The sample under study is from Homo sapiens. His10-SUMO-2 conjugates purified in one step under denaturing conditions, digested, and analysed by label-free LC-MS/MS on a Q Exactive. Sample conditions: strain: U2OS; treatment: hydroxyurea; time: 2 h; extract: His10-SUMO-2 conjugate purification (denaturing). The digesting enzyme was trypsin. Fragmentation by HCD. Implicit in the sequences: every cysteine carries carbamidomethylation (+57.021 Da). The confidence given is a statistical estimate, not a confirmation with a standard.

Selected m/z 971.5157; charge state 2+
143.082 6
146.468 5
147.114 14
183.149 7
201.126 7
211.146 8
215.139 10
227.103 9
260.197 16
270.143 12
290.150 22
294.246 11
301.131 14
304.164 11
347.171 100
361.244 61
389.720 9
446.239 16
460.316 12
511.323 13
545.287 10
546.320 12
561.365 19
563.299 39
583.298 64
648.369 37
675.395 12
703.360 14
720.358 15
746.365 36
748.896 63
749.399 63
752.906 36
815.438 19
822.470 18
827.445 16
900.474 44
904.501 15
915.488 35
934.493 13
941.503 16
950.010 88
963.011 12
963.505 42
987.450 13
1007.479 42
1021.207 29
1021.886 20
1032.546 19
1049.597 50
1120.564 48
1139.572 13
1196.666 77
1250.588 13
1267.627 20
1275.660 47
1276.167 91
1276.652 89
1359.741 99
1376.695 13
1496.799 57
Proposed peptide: (+43.01)-VFGVHYFNIFNTVTLK (0.99)
Mods: carbamylation on the N-terminus | Matched intensity: 55% | From protein: RecQ-like DNA helicase BLM (BLM, P54132) | Location: 1232-1247 | Taxon: Homo sapiens | Measured neutral mass: 1941.017 Da
Labelled peaks: 347.171 -> b3, 1359.741 -> y11, 1196.666 -> y10, 583.298 -> b5, 749.399 -> y12^2+ 13C, 748.896 -> y12^2+, 361.244 -> y3, 1496.799 -> y12, 1049.597 -> y9, 1120.564 -> b9, 900.474 -> y15^2+, 1007.479 -> b8, 746.365 -> b6, 290.150 -> b2, 1267.627 -> b10, 561.365 -> y5, 822.470 -> y7, 260.197 -> y2, 446.239 -> b4, 147.114 -> y1, 301.131 -> HY internal, 1250.588 -> b10-NH3, 963.011 -> precursor-NH3^2+, 675.395 -> y6, 460.316 -> y4, 304.164 -> FGV internal, 215.139 -> TL internal, 143.082 -> b1